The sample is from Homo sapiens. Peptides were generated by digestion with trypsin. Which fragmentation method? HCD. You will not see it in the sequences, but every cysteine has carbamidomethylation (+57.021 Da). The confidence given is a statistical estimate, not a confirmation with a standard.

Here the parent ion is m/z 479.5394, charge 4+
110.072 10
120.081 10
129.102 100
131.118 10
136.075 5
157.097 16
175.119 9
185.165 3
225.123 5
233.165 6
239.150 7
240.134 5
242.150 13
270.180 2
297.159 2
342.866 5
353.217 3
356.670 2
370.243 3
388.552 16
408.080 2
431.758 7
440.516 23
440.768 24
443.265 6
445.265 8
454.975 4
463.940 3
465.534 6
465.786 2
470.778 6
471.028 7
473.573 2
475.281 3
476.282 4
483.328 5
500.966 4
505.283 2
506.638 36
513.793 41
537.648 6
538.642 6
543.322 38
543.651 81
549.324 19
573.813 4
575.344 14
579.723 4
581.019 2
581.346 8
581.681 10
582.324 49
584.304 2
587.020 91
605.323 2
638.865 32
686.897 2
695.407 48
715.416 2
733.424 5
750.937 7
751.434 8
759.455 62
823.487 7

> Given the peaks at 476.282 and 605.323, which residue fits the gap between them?
The separation is 129.041, consistent with glutamate (E) at residue mass 129.043.

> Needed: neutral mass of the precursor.
In daltons, 1914.128, from (m/z − 1.00728) × 4.

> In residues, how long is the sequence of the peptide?
The peptide is 16 residues long.

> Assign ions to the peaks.
175.119  y1
476.282  y4
605.323  y5
733.424  y6
445.265  y7 2+
513.793  y8 2+
342.866  y8 3+
582.324  y9 2+
388.552  y9 3+
638.865  y10 2+
695.407  y11 2+
463.940  y11 3+
759.455  y12 2+
506.638  y12 3+
823.487  y13 2+
549.324  y13 3+
587.020  y14 3+
440.516  y14 4+
157.097  b2
270.180  b3
715.416  y6-H2O
505.283  y8-NH3 2+
573.813  y9-NH3 2+
686.897  y11-NH3 2+
750.937  y12-NH3 2+
129.102  a2
475.281  p-NH3 4+
242.150  int LQ
370.243  int LQK
483.328  int LQKL
110.072  Imm-H
440.768  y14 4+ isotope
751.434  y12-NH3 2+ isotope

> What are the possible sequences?
GVLQKLIHHRKETLSR
Reliability: very high, 99%